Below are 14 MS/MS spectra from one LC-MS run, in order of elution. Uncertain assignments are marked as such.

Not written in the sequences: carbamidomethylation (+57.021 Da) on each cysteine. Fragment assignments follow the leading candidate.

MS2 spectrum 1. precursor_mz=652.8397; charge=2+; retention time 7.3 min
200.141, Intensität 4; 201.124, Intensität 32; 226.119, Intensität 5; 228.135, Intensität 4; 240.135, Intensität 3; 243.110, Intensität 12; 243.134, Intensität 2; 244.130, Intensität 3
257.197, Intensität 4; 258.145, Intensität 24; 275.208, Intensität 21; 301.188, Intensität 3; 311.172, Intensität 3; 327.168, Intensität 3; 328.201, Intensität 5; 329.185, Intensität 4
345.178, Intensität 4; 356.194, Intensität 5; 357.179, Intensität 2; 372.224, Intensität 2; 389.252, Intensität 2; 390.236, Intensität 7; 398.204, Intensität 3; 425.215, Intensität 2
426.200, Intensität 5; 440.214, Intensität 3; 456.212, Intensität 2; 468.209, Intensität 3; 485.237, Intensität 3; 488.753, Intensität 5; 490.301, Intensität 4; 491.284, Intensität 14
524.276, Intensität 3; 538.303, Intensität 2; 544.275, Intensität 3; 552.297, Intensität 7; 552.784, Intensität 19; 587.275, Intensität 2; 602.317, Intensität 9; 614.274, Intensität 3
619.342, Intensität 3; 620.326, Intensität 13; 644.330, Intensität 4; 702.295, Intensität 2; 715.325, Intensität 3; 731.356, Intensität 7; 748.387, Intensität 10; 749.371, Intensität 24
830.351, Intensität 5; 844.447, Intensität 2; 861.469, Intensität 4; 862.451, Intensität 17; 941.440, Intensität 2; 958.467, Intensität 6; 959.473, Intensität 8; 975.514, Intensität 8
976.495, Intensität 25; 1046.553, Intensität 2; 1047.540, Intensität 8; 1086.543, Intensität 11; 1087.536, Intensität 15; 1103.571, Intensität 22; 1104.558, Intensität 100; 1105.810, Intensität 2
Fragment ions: int(NL-CO) = 200.141; b2 = 201.124; int(NL) = 228.135; b3-H2O = 240.135; int(GAN) = 243.110; int(LE) = 243.134; int(N(+0.98)K) = 244.130; y2-H2O = 257.197; b3 = 258.145; y2 = 275.208; a4 = 301.188; b4-H2O = 311.172; int(TN(+0.98)K-H2O) = 327.168; b4 = 329.185; int(TN(+0.98)K) = 345.178; int(GANL) = 356.194; int(NLE) = 357.179; y3-H2O = 372.224; y3 = 390.236; b5-H2O = 425.215; b5-NH3 = 426.200; y8++ = 488.753; y4 = 491.284; y9++ = 524.276; b6-H2O = 538.303; y10-NH3++ = 544.275; y10++ = 552.784; y11++ = 602.317; y5 = 620.326; prec-NH3++ = 644.330; y6-H2O = 731.356; y6 = 749.371; y7-H2O = 844.447; y7 = 862.451; y8-NH3 = 959.473; y8 = 976.495; y9 = 1047.540; y10-H2O = 1086.543; y10-NH3 = 1087.536; y10 = 1104.558
Ranked matches:
1) TVGANLEETN(+0.98)KK, secure, 98%

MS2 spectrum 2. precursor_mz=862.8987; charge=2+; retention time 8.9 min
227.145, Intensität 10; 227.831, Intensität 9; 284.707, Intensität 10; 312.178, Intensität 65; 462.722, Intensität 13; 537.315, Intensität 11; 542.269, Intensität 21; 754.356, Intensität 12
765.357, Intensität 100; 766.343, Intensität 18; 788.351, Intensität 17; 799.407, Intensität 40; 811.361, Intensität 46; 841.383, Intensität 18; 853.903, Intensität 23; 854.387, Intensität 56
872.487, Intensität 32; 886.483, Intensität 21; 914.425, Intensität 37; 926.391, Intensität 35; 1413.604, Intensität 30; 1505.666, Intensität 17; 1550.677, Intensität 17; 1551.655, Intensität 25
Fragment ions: y2 = 312.178; y4 = 542.269; y6 = 799.407; b8 = 811.361; prec-NH3++ = 854.387; y7 = 914.425; b9 = 926.391; b13 = 1413.604; b14 = 1550.677
Ranked matches:
1) AFGTTPVDDKETEHR with a sodium ion in place of a proton (+21.982 Da); the site is not settled, uncertain, 40%

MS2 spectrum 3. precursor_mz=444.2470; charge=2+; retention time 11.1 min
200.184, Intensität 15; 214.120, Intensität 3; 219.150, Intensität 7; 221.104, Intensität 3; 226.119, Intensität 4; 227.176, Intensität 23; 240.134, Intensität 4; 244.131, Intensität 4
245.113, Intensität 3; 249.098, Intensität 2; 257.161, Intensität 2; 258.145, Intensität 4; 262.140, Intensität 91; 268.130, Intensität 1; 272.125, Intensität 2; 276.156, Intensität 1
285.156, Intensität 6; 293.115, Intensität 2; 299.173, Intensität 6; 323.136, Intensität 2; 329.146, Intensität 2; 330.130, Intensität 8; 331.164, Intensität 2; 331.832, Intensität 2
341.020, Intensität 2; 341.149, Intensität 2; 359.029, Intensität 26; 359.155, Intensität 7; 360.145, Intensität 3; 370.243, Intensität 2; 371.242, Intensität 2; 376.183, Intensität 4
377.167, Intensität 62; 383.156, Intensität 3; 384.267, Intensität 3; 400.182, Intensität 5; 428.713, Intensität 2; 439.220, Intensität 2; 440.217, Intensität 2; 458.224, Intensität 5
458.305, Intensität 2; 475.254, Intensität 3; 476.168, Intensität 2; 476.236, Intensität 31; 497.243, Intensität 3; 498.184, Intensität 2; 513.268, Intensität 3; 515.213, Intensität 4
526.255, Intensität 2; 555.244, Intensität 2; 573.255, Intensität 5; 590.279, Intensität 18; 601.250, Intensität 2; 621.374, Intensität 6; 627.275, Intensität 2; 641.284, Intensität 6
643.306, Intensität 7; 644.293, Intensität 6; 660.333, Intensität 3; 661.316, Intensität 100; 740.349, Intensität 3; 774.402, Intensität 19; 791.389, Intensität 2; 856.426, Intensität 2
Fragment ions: int(NV) = 214.120; b2 = 227.176; y2-H2O = 244.131; y2-NH3 = 245.113; y2 = 262.140; int(ANV) = 285.156; int(IAN) = 299.173; int(NVN(+0.98)) = 329.146; int(VN(+0.98)D) = 330.130; y6++ = 331.164; y3-H2O = 359.155; y3-NH3 = 360.145; y3 = 377.167; int(ANVN(+0.98)) = 400.182; y4-H2O = 458.224; y4 = 476.236; y5-NH3 = 573.255; y5 = 590.279; y6-H2O = 643.306; y6-NH3 = 644.293; y6 = 661.316; y7 = 774.402
Ranked matches:
1) LIANVN(+0.98)DK, secure, 98%

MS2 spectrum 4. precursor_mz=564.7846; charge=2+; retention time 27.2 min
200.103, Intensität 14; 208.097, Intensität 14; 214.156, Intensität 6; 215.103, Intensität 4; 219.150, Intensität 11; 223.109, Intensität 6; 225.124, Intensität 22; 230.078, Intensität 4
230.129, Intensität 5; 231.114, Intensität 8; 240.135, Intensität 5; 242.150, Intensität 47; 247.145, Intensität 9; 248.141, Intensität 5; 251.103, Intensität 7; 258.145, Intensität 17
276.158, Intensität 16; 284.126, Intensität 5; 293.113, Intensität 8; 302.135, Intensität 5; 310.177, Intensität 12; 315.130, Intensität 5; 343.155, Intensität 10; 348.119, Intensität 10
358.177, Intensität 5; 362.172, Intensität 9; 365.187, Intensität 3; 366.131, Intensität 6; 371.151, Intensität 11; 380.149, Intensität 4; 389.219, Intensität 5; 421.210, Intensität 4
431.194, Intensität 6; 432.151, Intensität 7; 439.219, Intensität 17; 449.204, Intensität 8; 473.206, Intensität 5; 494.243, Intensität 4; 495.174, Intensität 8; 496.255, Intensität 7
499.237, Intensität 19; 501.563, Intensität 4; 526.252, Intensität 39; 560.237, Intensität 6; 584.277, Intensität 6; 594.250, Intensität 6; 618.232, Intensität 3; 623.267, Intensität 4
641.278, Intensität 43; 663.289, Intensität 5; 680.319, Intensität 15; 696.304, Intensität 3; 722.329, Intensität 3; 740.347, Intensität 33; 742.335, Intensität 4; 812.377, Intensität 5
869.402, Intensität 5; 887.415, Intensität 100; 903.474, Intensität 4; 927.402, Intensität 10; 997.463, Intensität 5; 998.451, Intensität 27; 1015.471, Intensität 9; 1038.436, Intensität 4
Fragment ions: a2 = 214.156; int(VD) = 215.103; int(FV-CO) = 219.150; int(SY-CO) = 223.109; b2-NH3 = 225.124; b2 = 242.150; int(FV) = 247.145; int(SY) = 251.103; y2-H2O = 258.145; y2 = 276.158; int(VDS-H2O) = 284.126; int(YE) = 293.113; int(VDS) = 302.135; int(DSY-H2O) = 348.119; int(FVD) = 362.172; int(DSY) = 366.131; int(SYE) = 380.149; b3 = 389.219; y3-H2O = 421.210; y3 = 439.219; int(FVDS) = 449.204; int(DSYE) = 495.174; y8-H2O++ = 499.237; y4 = 526.252; y5-H2O = 623.267; y5 = 641.278; y6 = 740.347; y7-H2O = 869.402; y7 = 887.415; y8-H2O = 997.463; y8-NH3 = 998.451; y8 = 1015.471
Ranked matches:
1) IQFVDSYEK, secure, 99%

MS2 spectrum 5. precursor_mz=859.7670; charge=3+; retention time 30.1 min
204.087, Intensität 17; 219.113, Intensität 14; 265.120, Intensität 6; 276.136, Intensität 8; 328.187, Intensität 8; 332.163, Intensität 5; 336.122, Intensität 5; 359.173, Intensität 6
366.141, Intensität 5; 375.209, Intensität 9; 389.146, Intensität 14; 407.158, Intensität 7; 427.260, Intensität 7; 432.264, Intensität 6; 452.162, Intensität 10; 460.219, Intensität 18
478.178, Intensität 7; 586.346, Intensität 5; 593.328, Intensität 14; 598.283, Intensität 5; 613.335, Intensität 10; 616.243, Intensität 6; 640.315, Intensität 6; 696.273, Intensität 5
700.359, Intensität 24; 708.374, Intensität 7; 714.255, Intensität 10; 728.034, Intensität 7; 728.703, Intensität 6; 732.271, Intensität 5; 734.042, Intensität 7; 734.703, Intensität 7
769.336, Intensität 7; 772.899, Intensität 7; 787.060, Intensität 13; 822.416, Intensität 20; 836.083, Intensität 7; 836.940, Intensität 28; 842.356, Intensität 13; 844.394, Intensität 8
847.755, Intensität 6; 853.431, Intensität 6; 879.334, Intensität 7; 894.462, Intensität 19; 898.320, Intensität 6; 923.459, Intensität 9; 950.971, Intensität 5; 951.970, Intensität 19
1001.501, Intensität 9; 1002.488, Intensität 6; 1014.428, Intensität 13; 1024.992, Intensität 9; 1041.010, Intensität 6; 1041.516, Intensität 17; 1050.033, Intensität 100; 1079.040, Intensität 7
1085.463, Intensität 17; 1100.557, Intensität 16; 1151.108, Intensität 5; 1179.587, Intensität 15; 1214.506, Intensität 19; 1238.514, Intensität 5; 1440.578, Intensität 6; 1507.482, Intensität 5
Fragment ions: b2 = 219.113; b3 = 276.136; b4-H2O = 359.173; b5-H2O = 460.219; y10++ = 593.328; y12++ = 708.374; y13++ = 772.899; y14++ = 836.940; prec-H2O+++ = 853.431; y15++ = 894.462; y16++ = 951.970; y17++ = 1001.501; y18-H2O++ = 1041.010; y18-NH3++ = 1041.516; y18++ = 1050.033; y19++ = 1100.557; y21++ = 1179.587
Ranked matches:
1) AFGTTPVDDKETEHREGFTALVR with an M+1 precursor, secure, 99%

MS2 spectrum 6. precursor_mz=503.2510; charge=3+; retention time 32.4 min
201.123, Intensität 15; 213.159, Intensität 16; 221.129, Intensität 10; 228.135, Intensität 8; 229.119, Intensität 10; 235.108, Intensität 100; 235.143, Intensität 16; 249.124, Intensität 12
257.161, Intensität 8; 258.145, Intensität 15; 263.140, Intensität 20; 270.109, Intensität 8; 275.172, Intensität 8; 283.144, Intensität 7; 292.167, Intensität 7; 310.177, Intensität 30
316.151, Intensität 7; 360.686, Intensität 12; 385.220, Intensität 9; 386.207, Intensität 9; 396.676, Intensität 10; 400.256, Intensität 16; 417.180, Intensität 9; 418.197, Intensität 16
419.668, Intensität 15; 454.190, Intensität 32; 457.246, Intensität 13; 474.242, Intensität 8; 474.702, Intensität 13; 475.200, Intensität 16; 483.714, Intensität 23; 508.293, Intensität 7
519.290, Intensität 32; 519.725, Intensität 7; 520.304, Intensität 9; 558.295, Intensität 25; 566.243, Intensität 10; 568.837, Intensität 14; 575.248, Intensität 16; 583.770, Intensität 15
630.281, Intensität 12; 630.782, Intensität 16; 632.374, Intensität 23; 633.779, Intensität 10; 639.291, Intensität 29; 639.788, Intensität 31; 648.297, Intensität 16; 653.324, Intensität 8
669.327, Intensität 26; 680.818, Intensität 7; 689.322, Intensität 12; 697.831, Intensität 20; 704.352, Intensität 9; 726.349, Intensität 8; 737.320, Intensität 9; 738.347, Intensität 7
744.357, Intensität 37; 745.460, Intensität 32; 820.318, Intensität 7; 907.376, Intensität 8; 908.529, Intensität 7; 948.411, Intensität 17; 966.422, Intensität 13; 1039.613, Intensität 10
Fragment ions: b2 = 213.159; y2-H2O = 257.161; y2-NH3 = 258.145; y2 = 275.172; int(VES) = 316.151; y3-H2O = 385.220; y3-NH3 = 386.207; y8-H2O++ = 474.702; y8-NH3++ = 475.200; y8++ = 483.714; y10++ = 583.770; y11-H2O++ = 639.291; y11-NH3++ = 639.788; y11++ = 648.297; y12-NH3++ = 689.322; y12++ = 697.831; y6-NH3 = 737.320; b8 = 907.376; y8-H2O = 948.411; y8 = 966.422
Ranked matches:
1) LVESLPDDVVQQK plus a calcium ion in place of two protons (+37.947 Da), site not determined, probable, 90%

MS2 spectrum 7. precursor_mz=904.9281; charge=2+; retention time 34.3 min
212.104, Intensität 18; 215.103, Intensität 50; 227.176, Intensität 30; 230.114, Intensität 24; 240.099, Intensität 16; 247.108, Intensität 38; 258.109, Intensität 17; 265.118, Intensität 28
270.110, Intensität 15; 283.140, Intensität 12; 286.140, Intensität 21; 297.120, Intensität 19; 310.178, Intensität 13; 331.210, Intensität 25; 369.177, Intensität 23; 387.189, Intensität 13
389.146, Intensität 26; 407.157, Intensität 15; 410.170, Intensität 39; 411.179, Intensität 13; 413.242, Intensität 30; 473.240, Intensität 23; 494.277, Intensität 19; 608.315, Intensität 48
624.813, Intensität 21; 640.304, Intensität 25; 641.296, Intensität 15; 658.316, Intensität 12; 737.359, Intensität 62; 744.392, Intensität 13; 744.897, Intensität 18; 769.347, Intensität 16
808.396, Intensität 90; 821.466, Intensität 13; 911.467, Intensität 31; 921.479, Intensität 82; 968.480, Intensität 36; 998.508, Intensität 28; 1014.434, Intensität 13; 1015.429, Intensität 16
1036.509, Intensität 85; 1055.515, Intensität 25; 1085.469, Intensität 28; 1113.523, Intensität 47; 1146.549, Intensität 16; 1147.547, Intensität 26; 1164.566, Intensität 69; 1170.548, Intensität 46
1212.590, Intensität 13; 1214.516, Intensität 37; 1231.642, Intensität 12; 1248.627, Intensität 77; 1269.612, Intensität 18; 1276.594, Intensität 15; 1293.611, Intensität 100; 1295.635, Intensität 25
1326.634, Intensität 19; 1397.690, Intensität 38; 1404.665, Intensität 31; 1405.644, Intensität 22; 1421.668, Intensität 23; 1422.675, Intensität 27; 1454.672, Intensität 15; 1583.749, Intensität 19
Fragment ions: int(TQ-H2O) = 212.104; b2 = 215.103; int(TQ) = 230.114; int(QE-H2O) = 240.099; int(QE) = 258.109; b3 = 286.140; y3 = 331.210; b4-H2O = 369.177; b4 = 387.189; int(ENY-H2O) = 389.146; int(ENY) = 407.157; y4 = 494.277; y5 = 608.315; y6 = 737.359; y7 = 808.396; y8 = 921.479; y9 = 1036.509; y10-H2O = 1146.549; y10-NH3 = 1147.547; y10 = 1164.566; y11-NH3 = 1276.594; y11 = 1293.611; y12 = 1421.668; y12 iso1 = 1422.675
Ranked matches:
1) VDATQEQDLAENYGVR with an M+1 precursor, secure, 99%

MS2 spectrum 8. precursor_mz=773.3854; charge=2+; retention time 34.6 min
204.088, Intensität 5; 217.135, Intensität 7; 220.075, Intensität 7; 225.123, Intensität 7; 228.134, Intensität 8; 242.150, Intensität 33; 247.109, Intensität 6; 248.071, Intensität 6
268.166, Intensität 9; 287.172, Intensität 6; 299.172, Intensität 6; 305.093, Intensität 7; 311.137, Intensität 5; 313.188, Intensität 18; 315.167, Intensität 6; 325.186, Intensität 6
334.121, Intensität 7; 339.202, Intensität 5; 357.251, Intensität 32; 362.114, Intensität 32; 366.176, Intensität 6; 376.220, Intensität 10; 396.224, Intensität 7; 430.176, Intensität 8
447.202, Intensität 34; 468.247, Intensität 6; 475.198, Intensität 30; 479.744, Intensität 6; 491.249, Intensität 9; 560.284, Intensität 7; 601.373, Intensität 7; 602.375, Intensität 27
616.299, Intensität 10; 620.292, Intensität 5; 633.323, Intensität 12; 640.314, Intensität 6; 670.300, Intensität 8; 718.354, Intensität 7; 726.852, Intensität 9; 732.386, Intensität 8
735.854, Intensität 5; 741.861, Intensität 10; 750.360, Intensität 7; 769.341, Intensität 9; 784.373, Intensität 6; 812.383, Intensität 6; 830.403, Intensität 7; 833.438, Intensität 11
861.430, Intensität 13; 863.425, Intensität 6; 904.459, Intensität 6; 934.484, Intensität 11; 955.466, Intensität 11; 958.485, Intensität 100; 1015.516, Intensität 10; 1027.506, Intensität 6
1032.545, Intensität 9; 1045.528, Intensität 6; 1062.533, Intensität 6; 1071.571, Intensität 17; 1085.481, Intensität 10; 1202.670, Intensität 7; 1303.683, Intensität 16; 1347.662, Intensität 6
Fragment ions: a2 = 220.075; int(GGI) = 228.134; int(GLA) = 242.150; b2 = 248.071; int(IPG) = 268.166; b3 = 305.093; int(SGGI) = 315.167; a4 = 334.121; int(PGLA) = 339.202; b4 = 362.114; a5 = 447.202; int(PGLAE) = 468.247; b5 = 475.198; y10++ = 479.744; y5 = 491.249; y6 = 620.292; y9 = 861.430; y10 = 958.485; y11 = 1071.571
Ranked matches:
1) CSGGIIPGLAESDAAK, secure, 98%

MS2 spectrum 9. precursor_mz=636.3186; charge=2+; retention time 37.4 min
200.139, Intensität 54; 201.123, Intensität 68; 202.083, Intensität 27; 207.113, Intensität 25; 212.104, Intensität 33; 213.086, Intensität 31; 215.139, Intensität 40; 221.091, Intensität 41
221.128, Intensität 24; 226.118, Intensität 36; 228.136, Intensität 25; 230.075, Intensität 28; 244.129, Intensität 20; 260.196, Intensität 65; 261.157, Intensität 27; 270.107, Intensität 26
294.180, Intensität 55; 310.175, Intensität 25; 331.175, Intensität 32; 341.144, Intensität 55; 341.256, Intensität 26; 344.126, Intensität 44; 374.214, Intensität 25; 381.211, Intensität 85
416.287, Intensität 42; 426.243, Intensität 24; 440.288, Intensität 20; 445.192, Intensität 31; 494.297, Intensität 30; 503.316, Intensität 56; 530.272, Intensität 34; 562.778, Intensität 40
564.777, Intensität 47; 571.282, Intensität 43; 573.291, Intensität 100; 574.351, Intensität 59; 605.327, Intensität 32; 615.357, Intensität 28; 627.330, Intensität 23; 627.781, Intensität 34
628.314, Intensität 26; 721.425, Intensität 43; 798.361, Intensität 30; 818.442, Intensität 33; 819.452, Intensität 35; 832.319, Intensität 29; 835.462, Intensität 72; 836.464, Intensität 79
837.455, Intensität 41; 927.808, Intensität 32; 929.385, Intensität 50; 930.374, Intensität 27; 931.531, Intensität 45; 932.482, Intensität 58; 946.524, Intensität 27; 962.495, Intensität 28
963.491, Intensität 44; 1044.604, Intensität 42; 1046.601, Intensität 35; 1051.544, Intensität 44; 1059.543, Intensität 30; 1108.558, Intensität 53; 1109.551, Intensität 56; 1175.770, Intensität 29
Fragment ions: b2 = 221.091; y2 = 260.196; y3-H2O = 341.256; y4 = 416.287; y5 = 503.316; y6 = 574.351; y7 = 721.425; y8-NH3 = 818.442; y8 = 835.462; y10 = 1051.544; y11 = 1108.558
Ranked matches:
1) YGN(+0.98)TNFASGVLK, probable, 90%
2) YGNTN(+0.98)FASGVLK, outside chance, 5%
The site of the modification is ambiguous.

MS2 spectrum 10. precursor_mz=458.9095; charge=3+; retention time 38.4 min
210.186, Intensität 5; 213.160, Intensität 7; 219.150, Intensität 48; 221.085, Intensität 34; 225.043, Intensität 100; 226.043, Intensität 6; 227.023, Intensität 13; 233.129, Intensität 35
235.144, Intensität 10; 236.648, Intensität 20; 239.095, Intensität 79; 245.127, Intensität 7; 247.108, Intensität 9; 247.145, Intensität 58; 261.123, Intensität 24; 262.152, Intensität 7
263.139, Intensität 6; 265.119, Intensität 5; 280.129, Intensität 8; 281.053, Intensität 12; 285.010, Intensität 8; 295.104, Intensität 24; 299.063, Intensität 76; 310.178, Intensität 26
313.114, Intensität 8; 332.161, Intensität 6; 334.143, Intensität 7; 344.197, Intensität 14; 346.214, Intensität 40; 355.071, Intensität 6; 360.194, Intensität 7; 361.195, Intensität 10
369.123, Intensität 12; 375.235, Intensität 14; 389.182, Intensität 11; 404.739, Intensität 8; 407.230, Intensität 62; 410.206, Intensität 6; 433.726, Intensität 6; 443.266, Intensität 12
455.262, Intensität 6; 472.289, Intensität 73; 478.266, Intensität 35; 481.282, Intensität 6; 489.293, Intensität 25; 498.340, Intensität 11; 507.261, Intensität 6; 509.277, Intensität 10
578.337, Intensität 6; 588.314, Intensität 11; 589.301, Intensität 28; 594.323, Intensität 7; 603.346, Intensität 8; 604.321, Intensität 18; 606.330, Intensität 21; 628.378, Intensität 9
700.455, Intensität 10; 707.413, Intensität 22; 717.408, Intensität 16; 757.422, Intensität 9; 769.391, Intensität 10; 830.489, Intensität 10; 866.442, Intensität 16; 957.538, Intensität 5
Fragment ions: a2 = 219.150; b2 = 247.145; y2 = 310.178; int(APY) = 332.161; b3 = 346.214; int(VYP) = 360.194; int(PYQ) = 389.182; y3 = 407.230; int(FVY) = 410.206; y7++ = 433.726; y4 = 478.266; a4 = 481.282; int(FVYP) = 507.261; b4 = 509.277; a5 = 578.337; b5-H2O = 588.314; y5-NH3 = 589.301; b5 = 606.330; b6 = 769.391; y7 = 866.442
Ranked matches:
1) VFVYPYQAPYK, secure, 99%

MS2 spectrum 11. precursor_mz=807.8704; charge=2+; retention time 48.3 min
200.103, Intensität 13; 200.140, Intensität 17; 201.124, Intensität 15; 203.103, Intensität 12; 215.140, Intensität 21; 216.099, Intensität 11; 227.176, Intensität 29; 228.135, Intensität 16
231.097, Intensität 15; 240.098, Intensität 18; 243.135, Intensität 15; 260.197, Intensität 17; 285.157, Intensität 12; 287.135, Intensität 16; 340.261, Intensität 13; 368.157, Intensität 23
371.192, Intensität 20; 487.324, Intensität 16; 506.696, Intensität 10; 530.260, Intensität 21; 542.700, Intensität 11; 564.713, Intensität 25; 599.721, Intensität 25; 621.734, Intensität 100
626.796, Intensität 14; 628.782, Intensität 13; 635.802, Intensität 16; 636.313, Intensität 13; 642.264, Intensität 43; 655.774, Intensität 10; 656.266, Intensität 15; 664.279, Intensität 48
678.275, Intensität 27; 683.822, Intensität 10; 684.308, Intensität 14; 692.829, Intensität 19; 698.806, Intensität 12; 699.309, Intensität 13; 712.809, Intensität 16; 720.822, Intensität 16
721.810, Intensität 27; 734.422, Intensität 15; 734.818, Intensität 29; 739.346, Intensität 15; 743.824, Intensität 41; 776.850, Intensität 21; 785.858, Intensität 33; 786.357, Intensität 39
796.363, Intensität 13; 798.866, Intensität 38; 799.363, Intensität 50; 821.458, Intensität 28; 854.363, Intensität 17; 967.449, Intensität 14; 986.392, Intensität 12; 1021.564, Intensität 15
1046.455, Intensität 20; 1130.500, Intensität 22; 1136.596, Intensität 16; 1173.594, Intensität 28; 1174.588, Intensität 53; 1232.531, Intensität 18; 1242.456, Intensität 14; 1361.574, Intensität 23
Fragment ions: -
Ranked matches: no reliable match

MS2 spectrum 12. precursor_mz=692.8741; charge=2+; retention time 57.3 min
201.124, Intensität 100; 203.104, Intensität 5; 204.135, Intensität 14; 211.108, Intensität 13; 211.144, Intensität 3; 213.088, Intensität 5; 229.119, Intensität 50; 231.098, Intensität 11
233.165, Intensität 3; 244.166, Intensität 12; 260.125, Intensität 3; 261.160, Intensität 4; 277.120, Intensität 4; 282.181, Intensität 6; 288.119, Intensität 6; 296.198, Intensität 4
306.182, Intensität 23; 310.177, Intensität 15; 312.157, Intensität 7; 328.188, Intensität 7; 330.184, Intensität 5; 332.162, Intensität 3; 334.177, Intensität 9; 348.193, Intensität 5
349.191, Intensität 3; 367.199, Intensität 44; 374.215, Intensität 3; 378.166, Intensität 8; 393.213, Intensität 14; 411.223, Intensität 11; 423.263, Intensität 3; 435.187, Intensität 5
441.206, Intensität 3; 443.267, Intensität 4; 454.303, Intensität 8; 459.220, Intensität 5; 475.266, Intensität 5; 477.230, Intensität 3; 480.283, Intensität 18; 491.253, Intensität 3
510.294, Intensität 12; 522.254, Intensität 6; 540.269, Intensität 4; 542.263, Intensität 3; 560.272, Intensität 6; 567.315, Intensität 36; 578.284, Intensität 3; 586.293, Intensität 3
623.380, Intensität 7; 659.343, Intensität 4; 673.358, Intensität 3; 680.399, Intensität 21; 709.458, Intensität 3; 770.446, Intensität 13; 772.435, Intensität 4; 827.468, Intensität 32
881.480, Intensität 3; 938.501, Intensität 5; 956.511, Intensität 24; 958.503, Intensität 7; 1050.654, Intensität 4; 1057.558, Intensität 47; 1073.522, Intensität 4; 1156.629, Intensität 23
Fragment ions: -
Ranked matches: unassigned

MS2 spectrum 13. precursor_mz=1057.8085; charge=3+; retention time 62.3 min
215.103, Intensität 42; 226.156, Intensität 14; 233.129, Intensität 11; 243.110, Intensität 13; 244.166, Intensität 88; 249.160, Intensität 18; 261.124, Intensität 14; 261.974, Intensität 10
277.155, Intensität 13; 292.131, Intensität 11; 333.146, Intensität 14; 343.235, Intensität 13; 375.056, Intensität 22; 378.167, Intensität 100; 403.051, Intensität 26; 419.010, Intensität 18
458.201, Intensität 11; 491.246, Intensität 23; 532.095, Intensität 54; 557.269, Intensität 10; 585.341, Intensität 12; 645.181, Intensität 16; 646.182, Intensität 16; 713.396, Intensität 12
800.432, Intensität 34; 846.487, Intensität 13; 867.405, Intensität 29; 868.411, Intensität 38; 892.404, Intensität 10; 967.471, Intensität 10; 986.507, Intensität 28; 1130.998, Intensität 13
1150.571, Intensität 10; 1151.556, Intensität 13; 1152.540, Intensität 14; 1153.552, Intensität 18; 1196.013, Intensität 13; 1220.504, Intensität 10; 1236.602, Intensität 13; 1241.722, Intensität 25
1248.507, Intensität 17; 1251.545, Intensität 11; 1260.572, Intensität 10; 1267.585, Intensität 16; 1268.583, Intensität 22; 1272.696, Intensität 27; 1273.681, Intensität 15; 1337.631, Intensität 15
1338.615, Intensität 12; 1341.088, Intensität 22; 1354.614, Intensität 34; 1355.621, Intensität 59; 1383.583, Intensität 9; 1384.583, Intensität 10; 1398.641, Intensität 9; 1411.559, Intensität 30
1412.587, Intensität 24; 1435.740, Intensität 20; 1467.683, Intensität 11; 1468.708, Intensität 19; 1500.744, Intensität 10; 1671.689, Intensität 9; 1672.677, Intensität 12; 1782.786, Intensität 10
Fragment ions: b2 = 215.103; y2-H2O = 226.156; y2 = 244.166; y3 = 343.235; b3 = 378.167; int(SQNQ) = 458.201; y5 = 585.341; y6 = 713.396; y7 = 800.432; y8 = 986.507; y18++ = 1130.998; y10 = 1236.602; b10 = 1248.507; y21++ = 1341.088; a11 = 1383.583; a11 iso1 = 1384.583; b11 = 1411.559; b13 = 1671.689
Ranked matches:
1) DVYIYQEGEEYPYYTSYWSQNQVPK, carrying a sodium ion in place of a proton (+21.982 Da) at an undetermined site, probable, 90%

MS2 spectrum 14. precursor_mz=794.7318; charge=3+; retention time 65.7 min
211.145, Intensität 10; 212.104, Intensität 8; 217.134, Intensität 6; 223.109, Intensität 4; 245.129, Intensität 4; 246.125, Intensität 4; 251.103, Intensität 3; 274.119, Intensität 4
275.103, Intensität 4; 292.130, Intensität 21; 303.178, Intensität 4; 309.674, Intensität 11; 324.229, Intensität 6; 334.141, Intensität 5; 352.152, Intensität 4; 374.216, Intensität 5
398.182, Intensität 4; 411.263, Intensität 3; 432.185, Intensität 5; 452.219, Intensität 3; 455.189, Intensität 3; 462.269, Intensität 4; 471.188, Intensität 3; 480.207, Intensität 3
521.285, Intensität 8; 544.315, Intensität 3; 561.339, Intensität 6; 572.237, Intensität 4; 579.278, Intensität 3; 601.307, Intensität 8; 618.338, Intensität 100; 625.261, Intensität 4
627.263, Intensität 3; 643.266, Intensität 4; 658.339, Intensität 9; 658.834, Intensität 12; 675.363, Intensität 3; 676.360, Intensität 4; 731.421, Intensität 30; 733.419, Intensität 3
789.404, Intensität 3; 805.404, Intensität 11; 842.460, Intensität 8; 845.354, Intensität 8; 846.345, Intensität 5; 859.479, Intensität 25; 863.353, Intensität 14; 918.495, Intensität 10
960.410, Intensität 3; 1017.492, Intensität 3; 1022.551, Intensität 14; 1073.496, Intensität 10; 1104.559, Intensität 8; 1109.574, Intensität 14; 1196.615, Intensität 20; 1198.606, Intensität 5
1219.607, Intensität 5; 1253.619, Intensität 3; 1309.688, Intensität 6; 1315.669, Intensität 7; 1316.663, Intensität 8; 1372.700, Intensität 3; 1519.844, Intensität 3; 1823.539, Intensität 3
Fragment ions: -
Ranked matches: not identified

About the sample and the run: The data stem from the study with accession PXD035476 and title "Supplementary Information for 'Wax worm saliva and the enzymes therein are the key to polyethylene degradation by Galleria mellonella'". Sample organism: Galleria mellonella. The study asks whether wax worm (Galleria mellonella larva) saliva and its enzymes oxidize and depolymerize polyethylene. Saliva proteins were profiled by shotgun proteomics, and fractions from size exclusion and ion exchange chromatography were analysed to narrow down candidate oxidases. Saliva diluted in Tris-Cl/NaCl/DTT/glycerol buffer; tryptic peptides separated on Easy-nLC 1000 with PepMap C18 (15 cm), 60 min gradient; Q Exactive HF, data-dependent top-15 HCD, positive mode; Sequest/Proteome Discoverer search. Sample conditions: material: saliva; time: larva; medium: beeswax. enzyme=trypsin. Instrument: Q Exactive HF.